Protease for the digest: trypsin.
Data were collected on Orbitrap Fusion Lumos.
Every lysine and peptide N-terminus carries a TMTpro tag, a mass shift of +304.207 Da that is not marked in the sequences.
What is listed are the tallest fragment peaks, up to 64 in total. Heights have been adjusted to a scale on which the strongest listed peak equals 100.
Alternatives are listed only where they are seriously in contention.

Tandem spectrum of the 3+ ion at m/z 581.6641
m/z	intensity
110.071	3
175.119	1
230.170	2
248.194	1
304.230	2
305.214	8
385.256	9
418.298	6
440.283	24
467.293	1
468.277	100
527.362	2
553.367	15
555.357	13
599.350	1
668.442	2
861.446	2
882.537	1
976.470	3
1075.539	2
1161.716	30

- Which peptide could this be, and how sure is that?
  LHIVDFDVDPLR
ID confidence: 99%

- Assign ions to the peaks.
  110.071	immonium H
175.119	y1
305.214	cleaved tag
385.256	y3
418.298	b1
527.362	a2
555.357	b2
599.350	y5
668.442	b3
861.446	y7
882.537	b5
976.470	y8
1075.539	y9

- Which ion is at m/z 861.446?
  Peak m/z 861.446 -> y7: the last 7 residues (FDVDPLR), charge 1+.